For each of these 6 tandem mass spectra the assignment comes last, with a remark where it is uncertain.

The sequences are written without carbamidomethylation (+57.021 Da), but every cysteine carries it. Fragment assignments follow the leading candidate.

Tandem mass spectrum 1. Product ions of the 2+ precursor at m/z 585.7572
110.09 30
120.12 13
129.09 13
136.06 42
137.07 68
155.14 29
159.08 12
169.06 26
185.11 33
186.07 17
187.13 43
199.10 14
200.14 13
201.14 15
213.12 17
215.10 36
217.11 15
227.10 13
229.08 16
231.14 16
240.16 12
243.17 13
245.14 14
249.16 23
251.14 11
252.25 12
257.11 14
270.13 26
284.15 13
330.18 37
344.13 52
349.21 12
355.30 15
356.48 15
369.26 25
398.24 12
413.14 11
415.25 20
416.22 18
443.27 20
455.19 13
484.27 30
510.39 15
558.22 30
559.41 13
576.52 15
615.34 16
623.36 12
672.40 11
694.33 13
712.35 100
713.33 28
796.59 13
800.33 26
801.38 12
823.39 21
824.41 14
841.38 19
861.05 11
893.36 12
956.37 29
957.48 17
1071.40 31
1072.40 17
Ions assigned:
mz,ion
137.07,y1-18
155.14,y1
187.13,a2
215.10,b2
270.13,y2
330.18,b3
369.26,y3
484.27,y4
615.34,y5
694.33,y6-18
712.35,y6
713.33,y6+i
823.39,y7-18
841.38,y7
956.37,y8
957.48,y8+i
1071.40,y9
1072.40,y9+i
Best hit: VDDEPMDVDK[+8.0142]
Confidence in the match: 0.99
Other candidates: none
Modified residues: a heavy SILAC label on K10
Calculated monoisotopic mass: 1169.5002 Da
Mass error: -0.3 ppm
Intensity explained: 43%
Backbone bonds with an ion: 9 of 9
Source protein: Protein Red (IK, Q13123)
Protein positions: 389-398
Observed mass: 1169.500 Da

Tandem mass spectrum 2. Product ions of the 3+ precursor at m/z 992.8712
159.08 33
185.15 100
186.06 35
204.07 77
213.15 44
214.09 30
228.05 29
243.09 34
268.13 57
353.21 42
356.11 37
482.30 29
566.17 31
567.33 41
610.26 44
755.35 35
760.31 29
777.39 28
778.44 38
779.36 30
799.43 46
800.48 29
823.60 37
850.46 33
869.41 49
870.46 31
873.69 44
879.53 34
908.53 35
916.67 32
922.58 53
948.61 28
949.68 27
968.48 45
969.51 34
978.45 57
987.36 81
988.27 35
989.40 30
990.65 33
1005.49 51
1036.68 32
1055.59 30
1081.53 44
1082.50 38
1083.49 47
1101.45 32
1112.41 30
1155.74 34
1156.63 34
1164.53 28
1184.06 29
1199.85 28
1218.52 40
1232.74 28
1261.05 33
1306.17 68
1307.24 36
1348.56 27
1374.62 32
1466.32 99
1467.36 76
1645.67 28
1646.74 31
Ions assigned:
mz,ion
185.15,a2
213.15,b2
268.13,y2
482.30,y4
567.33,b10^2
755.35,y7
760.31,b7-18
778.44,b7
823.60,y15^2
869.41,y8
870.46,y8+i
922.58,y17^2
948.61,b17^2
968.48,y9
969.51,y9+i
1005.49,b9
1081.53,y10
1164.53,y21^2
1218.52,y11
1261.05,y23^2
1645.67,y15
1646.74,y15+i
Best hit: VLEDGK[+8.0142]QQVQVVGLQEHLVNSADDVIK[+8.0142]
Confidence in the match: 0.99
Other candidates: none
Modified residues: a heavy SILAC label on K6 and a heavy SILAC label on K27
Calculated monoisotopic mass: 2975.5899 Da
Mass error: +0.6 ppm
Intensity explained: 35%
Backbone bonds with an ion: 14 of 26
Source protein: Kinesin-like protein KIF2C (KIF2C, Q99661)
Protein positions: 421-447
Observed mass: 2975.592 Da

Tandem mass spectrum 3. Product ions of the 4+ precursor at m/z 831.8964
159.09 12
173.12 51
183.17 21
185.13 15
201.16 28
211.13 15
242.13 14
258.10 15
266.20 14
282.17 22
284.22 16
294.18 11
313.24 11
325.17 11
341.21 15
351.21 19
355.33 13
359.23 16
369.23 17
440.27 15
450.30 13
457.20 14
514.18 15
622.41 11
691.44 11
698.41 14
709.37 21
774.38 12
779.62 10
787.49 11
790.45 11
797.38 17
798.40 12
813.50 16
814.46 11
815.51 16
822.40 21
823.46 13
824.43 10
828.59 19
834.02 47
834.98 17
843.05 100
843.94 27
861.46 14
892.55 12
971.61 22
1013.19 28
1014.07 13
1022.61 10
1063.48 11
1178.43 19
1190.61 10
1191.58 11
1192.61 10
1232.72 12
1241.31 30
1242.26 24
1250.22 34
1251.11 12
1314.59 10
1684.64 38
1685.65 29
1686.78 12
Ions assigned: none made
Best hit: no confident match
Observed mass: 3323.556 Da

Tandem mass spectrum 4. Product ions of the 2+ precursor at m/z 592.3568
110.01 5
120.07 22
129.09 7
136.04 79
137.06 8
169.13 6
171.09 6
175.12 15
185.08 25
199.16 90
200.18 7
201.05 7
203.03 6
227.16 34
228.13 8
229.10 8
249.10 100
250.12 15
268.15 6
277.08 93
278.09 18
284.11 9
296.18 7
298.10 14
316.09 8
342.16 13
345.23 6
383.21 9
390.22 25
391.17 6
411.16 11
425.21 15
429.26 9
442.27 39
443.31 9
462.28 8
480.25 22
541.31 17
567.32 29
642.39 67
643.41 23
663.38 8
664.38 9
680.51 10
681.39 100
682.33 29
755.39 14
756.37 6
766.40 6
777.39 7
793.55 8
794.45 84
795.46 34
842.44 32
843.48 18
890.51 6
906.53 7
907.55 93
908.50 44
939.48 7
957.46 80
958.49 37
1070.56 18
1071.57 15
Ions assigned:
mz,ion
136.04,imm(Y)
185.08,y1
249.10,a2
277.08,b2
284.11,y2 or y5^2
383.21,y3
390.22,b3
391.17,b3+i
462.28,y4-18
480.25,y4
567.32,y5
663.38,y6-18
664.38,y6-17
681.39,y6
682.33,y6+i
777.39,y7-17
794.45,y7
795.46,y7+i
890.51,y8-17
907.55,y8
908.50,y8+i
1070.56,y9
1071.57,y9+i
Best hit: LYLINSPVVR[+10.0083]
Confidence in the match: 0.99
Other candidates: none
Modified residues: a heavy SILAC label on R10
Calculated monoisotopic mass: 1182.7000 Da
Mass error: -0.8 ppm
Intensity explained: 54%
Backbone bonds with an ion: 8 of 9
Source protein: Isoleucine--tRNA ligase, cytoplasmic (IARS1, P41252)
Protein positions: 625-634
Observed mass: 1182.699 Da

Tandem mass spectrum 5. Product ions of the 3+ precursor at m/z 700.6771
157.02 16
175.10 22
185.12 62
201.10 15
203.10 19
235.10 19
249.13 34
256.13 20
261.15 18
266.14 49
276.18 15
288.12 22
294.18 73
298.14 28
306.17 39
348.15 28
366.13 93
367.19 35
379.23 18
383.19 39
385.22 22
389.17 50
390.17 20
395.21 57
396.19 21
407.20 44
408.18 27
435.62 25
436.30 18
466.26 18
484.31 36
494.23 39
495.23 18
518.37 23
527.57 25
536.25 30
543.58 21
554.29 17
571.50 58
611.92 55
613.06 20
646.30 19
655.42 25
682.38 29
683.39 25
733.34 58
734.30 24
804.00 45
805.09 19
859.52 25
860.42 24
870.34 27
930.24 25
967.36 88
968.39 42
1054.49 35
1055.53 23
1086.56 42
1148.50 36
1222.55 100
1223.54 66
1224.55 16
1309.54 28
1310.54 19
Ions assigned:
mz,ion
185.12,y1
201.10,a2
348.15,b3-18
366.13,b3
435.62,y7^2
466.26,a4
484.31,y8^2
494.23,b4
495.23,b4+i
518.37,y4
536.25,y15^3
554.29,y10-18^2
611.92,y11^2
646.30,y5
655.42,y12^2
733.34,y6
734.30,y6+i
804.00,y15^2
870.34,y7
967.36,y8
968.39,y8+i
1054.49,y9
1055.53,y9+i
1222.55,y11
1223.54,y11+i
1309.54,y12
1310.54,y12+i
Best hit: DLHQPSLSPASPHSQGFER[+10.0083]
Confidence in the match: 0.99
Other candidates: none
Modified residues: a heavy SILAC label on R19
Calculated monoisotopic mass: 2099.0060 Da
Mass error: +1.7 ppm
Intensity explained: 49%
Backbone bonds with an ion: 11 of 18
Source protein: Oxysterol-binding protein-related protein 8 (OSBPL8, Q9BZF1)
Protein positions: 58-76
Observed mass: 2099.009 Da

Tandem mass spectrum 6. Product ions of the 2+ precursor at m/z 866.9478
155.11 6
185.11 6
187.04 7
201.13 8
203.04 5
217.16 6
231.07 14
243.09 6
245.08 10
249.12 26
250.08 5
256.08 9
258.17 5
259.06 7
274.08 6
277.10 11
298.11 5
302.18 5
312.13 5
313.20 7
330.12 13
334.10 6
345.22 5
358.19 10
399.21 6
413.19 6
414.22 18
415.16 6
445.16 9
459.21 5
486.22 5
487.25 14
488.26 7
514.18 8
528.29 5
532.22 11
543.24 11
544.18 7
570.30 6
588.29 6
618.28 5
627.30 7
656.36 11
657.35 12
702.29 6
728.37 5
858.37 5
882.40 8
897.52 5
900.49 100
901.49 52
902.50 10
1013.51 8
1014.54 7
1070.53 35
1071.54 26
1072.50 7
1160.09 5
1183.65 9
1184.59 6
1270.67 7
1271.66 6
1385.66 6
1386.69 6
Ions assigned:
mz,ion
155.11,y1
249.12,a2
259.06,b2-18
277.10,b2
313.20,y3
330.12,b3-18
414.22,y4
415.16,y4+i
445.16,b4-18
532.22,b5-18
543.24,y5
656.36,y6
702.29,b7-18
882.40,y8-18
900.49,y8
901.49,y8+i
1013.51,y9
1070.53,y10
1071.54,y10+i
1183.65,y11
1184.59,y11+i
1270.67,y12
1271.66,y12+i
1385.66,y13
1386.69,y13+i
Best hit: EFADSLGIPFLETSAK[+8.0142]
Confidence in the match: 0.99
Other candidates: none
Modified residues: a heavy SILAC label on K16
Calculated monoisotopic mass: 1731.8811 Da
Mass error: -0.0 ppm
Intensity explained: 60%
Backbone bonds with an ion: 12 of 15
Observed mass: 1731.881 Da

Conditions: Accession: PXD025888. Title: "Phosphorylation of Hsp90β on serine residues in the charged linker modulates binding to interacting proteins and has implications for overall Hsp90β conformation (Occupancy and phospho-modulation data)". Species: Homo sapiens. Data were collected on Orbitrap Fusion. Fragment m/z values are accurate only to about 0.5.